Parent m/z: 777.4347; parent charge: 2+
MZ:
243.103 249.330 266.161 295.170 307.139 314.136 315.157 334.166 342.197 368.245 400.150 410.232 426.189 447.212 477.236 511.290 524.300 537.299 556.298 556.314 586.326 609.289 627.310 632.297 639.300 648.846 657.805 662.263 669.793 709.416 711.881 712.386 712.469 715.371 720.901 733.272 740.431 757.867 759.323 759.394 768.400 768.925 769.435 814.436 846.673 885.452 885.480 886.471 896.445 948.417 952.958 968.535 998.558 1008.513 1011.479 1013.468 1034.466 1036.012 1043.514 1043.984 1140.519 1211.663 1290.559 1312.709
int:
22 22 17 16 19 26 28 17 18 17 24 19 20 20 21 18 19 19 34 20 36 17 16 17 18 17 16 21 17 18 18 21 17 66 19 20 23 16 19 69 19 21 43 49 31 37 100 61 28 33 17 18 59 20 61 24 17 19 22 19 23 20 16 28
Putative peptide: IQTNVIAVESNPIR (secure)
Molecular formula: C67H116N20O22
Order not fixed by the main ion series: N4-V5, S10-R14
Identified fragments:
| m/z | ion |
|---|---|
| 556.314 | b(5)+ |
| 586.326 | y(5)+ |
| 711.881 | y(13)-H2O++ |
| 712.386 | y(13)-NH3++ |
| 715.371 | y(6)+ |
| 720.901 | y(13)++ |
| 740.431 | b(7)+ |
| 768.925 | precursor-NH3++ |
| 814.436 | y(7)+ |
| 885.480 | y(8)+ |
| 968.535 | b(9)+ |
| 998.558 | y(9)+ |
| 1211.663 | y(11)+ |
| 1312.709 | y(12)+ |

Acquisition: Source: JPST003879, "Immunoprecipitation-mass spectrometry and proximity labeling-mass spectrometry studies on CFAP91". Sample organism: Mus musculus. Cleaved with trypsin.